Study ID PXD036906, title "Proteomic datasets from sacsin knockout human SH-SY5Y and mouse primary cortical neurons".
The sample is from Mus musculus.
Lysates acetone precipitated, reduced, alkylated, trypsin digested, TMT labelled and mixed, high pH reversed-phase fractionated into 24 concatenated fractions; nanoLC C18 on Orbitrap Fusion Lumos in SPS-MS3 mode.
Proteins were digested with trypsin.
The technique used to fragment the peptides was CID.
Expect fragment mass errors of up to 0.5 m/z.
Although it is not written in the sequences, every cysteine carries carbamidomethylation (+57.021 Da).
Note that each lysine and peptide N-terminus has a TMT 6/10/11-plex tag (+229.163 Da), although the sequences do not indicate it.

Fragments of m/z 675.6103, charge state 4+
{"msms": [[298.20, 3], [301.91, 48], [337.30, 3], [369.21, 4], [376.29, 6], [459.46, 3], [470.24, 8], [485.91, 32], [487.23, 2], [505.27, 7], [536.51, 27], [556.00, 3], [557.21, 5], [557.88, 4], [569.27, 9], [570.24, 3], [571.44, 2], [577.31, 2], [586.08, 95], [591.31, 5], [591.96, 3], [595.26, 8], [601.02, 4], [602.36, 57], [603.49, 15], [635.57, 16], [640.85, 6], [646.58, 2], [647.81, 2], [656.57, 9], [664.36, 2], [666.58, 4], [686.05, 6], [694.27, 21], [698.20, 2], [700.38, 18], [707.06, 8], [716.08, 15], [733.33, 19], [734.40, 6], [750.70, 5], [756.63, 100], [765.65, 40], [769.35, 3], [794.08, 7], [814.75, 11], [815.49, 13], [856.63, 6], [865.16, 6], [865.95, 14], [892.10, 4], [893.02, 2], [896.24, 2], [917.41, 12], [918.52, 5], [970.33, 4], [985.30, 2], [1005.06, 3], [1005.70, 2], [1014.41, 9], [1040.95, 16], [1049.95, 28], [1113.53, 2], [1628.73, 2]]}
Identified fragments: 376.29 -> y1 | 505.27 -> y2 | 602.36 -> y3 | 301.91 -> y3^2+ | 337.30 -> y4^2+ | 485.91 -> y7^2+ | 536.51 -> y8^2+ | 586.08 -> y9^2+ | 635.57 -> y10^2+ | 686.05 -> y11^2+ | 750.70 -> y12^2+ | 794.08 -> y13^2+ | 892.10 -> y15^2+ | 733.33 -> b5 | 917.41 -> b7 | 1014.41 -> b8 | 1113.53 -> b9 | 716.08 -> b12^2+ | 765.65 -> b13^2+ | 1628.73 -> b14 | 814.75 -> b14^2+ | 1049.95 -> b19^2+ | 487.23 -> y2-H2O | 656.57 -> b11-H2O^2+ | 707.06 -> b12-H2O^2+ | 756.63 -> b13-H2O^2+ | 1005.06 -> b18-H2O^2+ | 1040.95 -> b19-H2O^2+ or b19-NH3^2+ | 603.49 -> y3 isotope | 734.40 -> b5 isotope | 918.52 -> b7 isotope
Peptide candidates:
#1 YGPGEPSPVSETVVTPEAAPEK, 99%
Modifications: only the fixed ones | Mass error: +0.5 ppm | Matched intensity: 77% | Bond coverage: 14 of 21 | From protein: Neural cell adhesion molecule L1 (L1cam, Q6PGJ3) | Protein's organism: Mus musculus | Precursor neutral mass: 2698.412 Da